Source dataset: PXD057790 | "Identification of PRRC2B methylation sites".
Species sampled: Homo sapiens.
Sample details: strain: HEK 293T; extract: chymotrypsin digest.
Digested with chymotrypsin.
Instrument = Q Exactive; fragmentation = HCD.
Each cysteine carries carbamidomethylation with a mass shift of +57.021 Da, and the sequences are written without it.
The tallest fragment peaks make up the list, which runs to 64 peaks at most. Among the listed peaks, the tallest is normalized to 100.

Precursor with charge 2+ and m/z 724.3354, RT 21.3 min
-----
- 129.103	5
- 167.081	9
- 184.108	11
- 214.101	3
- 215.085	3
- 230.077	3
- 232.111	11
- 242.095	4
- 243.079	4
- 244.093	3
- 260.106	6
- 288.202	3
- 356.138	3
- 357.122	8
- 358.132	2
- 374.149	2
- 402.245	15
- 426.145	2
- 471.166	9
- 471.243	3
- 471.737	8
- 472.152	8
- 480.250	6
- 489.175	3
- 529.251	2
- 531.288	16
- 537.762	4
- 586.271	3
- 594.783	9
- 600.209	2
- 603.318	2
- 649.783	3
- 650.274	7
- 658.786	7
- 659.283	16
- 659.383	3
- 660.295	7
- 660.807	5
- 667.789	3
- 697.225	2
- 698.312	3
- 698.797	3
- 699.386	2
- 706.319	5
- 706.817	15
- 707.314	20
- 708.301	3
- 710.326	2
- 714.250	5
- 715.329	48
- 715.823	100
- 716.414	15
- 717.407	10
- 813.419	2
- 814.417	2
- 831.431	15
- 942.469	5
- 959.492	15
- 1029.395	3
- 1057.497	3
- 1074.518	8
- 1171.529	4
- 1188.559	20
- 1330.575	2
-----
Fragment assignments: {"y2 +RL": 288.202, "y3 +N": 402.245, "y4 +E": 531.288, "y5 +K": 659.383, "y7 +DG": 831.431, "y8 +Q": 959.492, "y8++": 480.250, "y9 +D": 1074.518, "y9++": 537.762, "y10 +N": 1188.559, "y10++": 594.783, "b2 +QM": 260.106, "b3 +N": 374.149, "b4 +D": 489.175, "b11++": 658.786, "y7-H2O": 813.419, "y8-NH3": 942.469, "y8-H2O++": 471.243, "y8-NH3++": 471.737, "y9-NH3": 1057.497, "y9-NH3++": 529.251, "y10-NH3": 1171.529, "y10-NH3++": 586.271, "b2-H2O": 242.095, "b2-NH3": 243.079, "b3-H2O": 356.138, "b3-NH3": 357.122, "b4-H2O": 471.166, "b4-NH3": 472.152, "b5-NH3": 600.209, "b6-H2O": 714.250, "b9-NH3": 1029.395, "b11-H2O++": 649.783, "b11-NH3++": 650.274, "a2": 232.111, "prec-H2O++": 715.329, "prec-NH3++": 715.823, "internal ND": 230.077, "internal DQ": 244.093}
Suggested sequence: QMNDQDGKENRL, confident, 99%
Modifications: none; Formula: C56H94N20O23S; Calculated monoisotopic mass: 1446.6521 Da; Bonds covered: 9 of 11; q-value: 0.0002; Neutral mass: 1446.656 Da; Stretches of unproven order: Q1-M2, D6-G7